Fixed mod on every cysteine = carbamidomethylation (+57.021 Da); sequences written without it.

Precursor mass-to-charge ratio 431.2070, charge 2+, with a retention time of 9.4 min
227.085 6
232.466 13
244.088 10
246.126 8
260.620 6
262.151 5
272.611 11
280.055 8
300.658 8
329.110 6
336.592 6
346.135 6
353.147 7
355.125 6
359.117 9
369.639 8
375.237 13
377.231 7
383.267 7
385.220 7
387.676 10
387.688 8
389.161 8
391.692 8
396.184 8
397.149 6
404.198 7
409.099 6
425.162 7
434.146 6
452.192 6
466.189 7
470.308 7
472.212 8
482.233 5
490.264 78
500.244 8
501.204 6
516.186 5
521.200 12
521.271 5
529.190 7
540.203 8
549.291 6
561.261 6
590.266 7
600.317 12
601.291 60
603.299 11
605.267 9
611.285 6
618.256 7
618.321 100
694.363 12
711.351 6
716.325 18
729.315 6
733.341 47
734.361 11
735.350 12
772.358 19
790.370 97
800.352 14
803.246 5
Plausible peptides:
* AGDQDLSR: 99%
Mods: none | Chemical formula: C33H56N12O15 | Mass error: +0.7 ppm | From protein: Heme:hemopexin-binding protein (CCNA_00639, A0A0H3C583)
Peak labels:
* 618.321 = y5
* 790.370 = y7
* 490.264 = y4
* 601.291 = y5-NH3
* 733.341 = y6
* 772.358 = y7-H2O
* 716.325 = y6-NH3
* 375.237 = y3
* 600.317 = y5-H2O
* 244.088 = b3
* 359.117 = int. DQD
* 300.658 = y5-H2O++
* 355.125 = b4-NH3
* 262.151 = y2

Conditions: The sample derives from Caulobacter vibrioides NA1000. Conditions of this sample: strain: NA1000; medium: PYE. Digestion was done with trypsin. The peptides were measured on timsTOF Pro.